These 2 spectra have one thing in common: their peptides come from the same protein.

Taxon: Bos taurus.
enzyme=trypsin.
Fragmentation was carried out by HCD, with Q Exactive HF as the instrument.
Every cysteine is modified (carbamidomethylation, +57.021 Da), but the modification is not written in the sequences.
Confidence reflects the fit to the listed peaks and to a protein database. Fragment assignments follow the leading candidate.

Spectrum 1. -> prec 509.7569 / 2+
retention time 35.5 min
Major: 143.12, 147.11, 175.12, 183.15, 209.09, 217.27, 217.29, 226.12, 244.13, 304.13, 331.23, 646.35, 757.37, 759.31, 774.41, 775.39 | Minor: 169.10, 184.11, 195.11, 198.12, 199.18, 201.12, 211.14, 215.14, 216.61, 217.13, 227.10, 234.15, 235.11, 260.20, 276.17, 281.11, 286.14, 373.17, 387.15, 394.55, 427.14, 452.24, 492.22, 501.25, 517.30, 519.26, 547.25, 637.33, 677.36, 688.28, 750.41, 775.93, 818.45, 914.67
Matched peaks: 147.11 (y1), 260.20 (y2), 331.23 (y3), 517.30 (y5), 646.35 (y6), 775.39 (y7), 452.24 (y8²⁺), 244.13 (b2), 373.17 (b3), 688.28 (b6), 759.31 (b7), 757.37 (y7-H2O), 226.12 (b2-H2O), 227.10 (b2-NH3), 501.25 (prec-NH3²⁺), 387.15 (internal EADA)
ID: DKEEADAIK (prob. 0.99)

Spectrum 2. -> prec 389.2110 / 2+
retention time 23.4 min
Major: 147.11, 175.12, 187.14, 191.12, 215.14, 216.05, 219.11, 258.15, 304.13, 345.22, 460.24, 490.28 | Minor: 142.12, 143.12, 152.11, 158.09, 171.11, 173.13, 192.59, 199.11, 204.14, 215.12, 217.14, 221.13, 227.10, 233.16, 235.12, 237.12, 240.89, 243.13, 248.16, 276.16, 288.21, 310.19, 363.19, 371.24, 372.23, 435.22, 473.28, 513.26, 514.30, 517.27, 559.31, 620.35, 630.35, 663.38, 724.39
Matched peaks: 147.11 (y1), 276.16 (y2), 363.19 (y3), 460.24 (y4), 559.31 (y5), 630.35 (y6), 219.11 (b2), 258.15 (y2-H2O), 191.12 (a2)
ID: FAVPSEK (prob. 0.99)

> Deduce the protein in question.
Secretogranin-3 (SCG3, A6QLI2).

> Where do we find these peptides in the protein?
FAVPSEK (358-364), DKEEADAIK (457-465).

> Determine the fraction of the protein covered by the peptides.
The protein has 471 residues and they cover 16 of them (3%).